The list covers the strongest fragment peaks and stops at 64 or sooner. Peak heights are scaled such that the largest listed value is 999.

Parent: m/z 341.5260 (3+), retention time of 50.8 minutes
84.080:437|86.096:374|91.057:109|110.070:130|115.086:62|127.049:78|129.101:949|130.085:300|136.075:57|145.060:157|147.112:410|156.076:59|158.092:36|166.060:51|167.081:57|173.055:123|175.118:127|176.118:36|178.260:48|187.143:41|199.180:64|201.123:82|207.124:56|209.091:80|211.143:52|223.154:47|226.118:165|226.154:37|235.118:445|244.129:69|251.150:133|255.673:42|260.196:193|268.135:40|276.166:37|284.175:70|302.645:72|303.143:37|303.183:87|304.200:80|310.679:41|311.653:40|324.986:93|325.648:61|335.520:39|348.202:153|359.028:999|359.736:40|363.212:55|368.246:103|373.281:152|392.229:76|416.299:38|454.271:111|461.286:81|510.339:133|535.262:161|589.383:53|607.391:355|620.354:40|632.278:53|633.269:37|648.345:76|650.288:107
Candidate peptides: {"N(deam)GDKPHLLK": 0.99}
PTMs: deamidation on N1
Theoretical neutral mass: 1021.5556 Da
Error: +0.5 ppm
Matched intensity: 56%
Marked peaks:
mz,ion
129.101,y1-H2O
84.080,imm. K-NH3
147.112,y1
86.096,imm. L/I
607.391,y5
130.085,y1-NH3
260.196,y2
145.060,a2
348.202,int(PHL)
373.281,y3
510.339,y4
110.070,imm. H
173.055,b2
454.271,y8^2
650.288,b6
368.246,y6^2
303.183,y8^3
461.286,int(PHLL)
304.200,y5^2
284.175,y7^3
325.648,b6^2
363.212,int(KPH)
632.278,b6-H2O
255.673,y4^2
187.143,y3^2
359.736,y6-NH3^2
335.520,parent-H2O^3

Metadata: Recorded for this sample: organism: Saccharomyces cerevisiae. The sample was digested using trypsin. Acquired with HCD fragmentation.